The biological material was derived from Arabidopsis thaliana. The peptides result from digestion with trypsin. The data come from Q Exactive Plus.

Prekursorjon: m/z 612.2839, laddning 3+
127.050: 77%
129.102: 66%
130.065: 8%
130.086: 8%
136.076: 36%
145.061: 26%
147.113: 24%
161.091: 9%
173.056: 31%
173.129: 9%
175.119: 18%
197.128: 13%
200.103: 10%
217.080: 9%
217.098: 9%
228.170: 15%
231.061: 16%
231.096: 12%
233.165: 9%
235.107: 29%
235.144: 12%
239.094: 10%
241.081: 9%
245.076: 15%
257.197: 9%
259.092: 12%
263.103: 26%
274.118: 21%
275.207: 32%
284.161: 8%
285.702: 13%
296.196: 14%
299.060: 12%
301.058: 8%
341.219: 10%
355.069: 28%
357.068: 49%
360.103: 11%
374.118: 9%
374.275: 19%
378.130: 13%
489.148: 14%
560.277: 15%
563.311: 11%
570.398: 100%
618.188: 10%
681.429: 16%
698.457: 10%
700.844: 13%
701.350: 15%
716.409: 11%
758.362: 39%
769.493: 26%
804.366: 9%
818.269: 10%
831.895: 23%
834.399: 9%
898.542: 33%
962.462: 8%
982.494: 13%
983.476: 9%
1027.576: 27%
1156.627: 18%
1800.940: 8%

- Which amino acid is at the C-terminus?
  K = lysine.

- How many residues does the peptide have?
  Residues: 16.

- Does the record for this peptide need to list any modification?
  No, none.

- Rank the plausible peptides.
  GDFDDEEEEAQPVVKK [99%]

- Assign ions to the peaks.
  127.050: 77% unassigned
129.102: 66% y1-H2O+
130.065: 8% unassigned
130.086: 8% y1-NH3+
136.076: 36% unassigned
145.061: 26% a2+
147.113: 24% y1+
161.091: 9% unassigned
173.056: 31% b2+
173.129: 9% unassigned
175.119: 18% unassigned
197.128: 13% unassigned
200.103: 10% unassigned
217.080: 9% unassigned
217.098: 9% unassigned
228.170: 15% unassigned
231.061: 16% unassigned
231.096: 12% unassigned
233.165: 9% unassigned
235.107: 29% unassigned
235.144: 12% unassigned
239.094: 10% unassigned
241.081: 9% unassigned
245.076: 15% unassigned
257.197: 9% y2-H2O+
259.092: 12% unassigned
263.103: 26% unassigned
274.118: 21% unassigned
275.207: 32% y2+
284.161: 8% unassigned
285.702: 13% y5++
296.196: 14% int. PVV
299.060: 12% unassigned
301.058: 8% unassigned
341.219: 10% y6-NH3++
355.069: 28% unassigned
357.068: 49% unassigned
360.103: 11% int. DDE
374.118: 9% int. DEE
374.275: 19% y3+
378.130: 13% int. DFD
489.148: 14% int. DDEE
560.277: 15% unassigned
563.311: 11% unassigned
570.398: 100% y5+
618.188: 10% unassigned
681.429: 16% y6-NH3+
698.457: 10% y6+
700.844: 13% y12++
701.350: 15% y12++ isotope
716.409: 11% unassigned
758.362: 39% y13++
769.493: 26% y7+
804.366: 9% unassigned
818.269: 10% unassigned
831.895: 23% y14++
834.399: 9% unassigned
898.542: 33% y8+
962.462: 8% unassigned
982.494: 13% unassigned
983.476: 9% unassigned
1027.576: 27% y9+
1156.627: 18% y10+
1800.940: 8% unassigned

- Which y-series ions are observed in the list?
  y1, y2, y3, y5, y6, y7, y8, y9, y10, y12, y13 and y14.

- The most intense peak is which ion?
  Peak m/z 570.398 -> y5+: the last 5 residues (PVVKK), charge 1+.